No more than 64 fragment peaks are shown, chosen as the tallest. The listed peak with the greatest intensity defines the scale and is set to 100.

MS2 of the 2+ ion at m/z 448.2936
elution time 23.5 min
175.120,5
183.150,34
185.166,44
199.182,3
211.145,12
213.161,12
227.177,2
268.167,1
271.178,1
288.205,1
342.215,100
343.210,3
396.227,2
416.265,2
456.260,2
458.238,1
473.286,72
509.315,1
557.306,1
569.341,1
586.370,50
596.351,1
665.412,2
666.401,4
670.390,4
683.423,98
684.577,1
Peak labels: y(1) 175.120, y(2) 288.205, y(3) 416.265, y(4) 473.286, y(5) 586.370, y(6) 683.423, y(6)++ 342.215, b(2) 213.161, y(2)-NH3 271.178, y(4)-NH3 456.260, y(5)-NH3 569.341, y(6)-NH3 666.401, a(2) 185.166, int. PL-CO 183.150, int. PL 211.145, int. PLG 268.167, int. PLGQ 396.227
Peptide: LVPLGQLR
Confidence in the match: confident
Precursor mass error: +8.4 ppm
Share of listed intensity explained: 96%
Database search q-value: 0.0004
Source protein: Pyridine nucleotide-disulfide oxidoreductase (C3Y92_12115, A0A4P6HL50)
Residues: 502-509

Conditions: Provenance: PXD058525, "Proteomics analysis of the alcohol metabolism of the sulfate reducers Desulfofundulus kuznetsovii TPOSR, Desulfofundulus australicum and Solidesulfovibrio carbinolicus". The sample: material: cells; genotype: wild type; treatment: electron donor: ethanol; dose: 20 mM; medium: sulfate basal medium with cobalt and vitamin B12; time: mid-exponential phase. The protein sample was treated with trypsin for digestion. Fragmentation by HCD; spectra measured on Orbitrap Exploris 480.